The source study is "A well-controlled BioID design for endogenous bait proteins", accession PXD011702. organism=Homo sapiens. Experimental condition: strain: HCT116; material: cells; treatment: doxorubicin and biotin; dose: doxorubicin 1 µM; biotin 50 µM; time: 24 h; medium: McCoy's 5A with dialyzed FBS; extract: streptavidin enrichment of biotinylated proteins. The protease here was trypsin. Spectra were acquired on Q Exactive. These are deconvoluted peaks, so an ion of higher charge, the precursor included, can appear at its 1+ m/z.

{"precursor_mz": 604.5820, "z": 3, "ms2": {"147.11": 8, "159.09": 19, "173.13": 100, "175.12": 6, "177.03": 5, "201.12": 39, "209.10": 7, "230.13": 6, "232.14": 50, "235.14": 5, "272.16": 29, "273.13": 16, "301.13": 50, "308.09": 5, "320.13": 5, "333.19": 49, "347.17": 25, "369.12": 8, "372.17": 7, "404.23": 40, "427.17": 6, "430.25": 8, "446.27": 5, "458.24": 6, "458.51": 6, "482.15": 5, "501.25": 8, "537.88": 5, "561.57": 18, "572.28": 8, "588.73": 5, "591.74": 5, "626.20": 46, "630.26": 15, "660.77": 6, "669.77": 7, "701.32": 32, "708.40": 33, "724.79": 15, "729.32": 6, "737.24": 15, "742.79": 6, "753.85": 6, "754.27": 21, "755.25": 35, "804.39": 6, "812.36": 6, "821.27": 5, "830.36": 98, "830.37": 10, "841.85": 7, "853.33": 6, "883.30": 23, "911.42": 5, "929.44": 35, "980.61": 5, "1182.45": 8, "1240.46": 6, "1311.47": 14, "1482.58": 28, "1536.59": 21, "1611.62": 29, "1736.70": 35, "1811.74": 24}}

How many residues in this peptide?
Residues: 13.

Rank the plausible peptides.
#1 TVYHAEEVQC(+305.07)DGR	highly likely

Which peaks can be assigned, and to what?
m/z 173.13: a2
m/z 175.12: y1
m/z 201.12: b2
m/z 209.10: internal HA
m/z 232.14: y2
m/z 273.13: internal YH-28
m/z 301.13: internal YH
m/z 347.17: y3
m/z 369.12: y4-18^2
m/z 372.17: internal YHA
m/z 501.25: b4
m/z 537.88: y11^3
m/z 572.28: b5
m/z 701.32: b6
m/z 724.79: y10^2
m/z 737.24: y4-18
m/z 755.25: y4
m/z 812.36: b7-18
m/z 830.36: b7
m/z 883.30: y5
m/z 911.42: b8-18
m/z 929.44: b8
m/z 1240.46: y8
m/z 1611.62: y11
m/z 1811.74: prec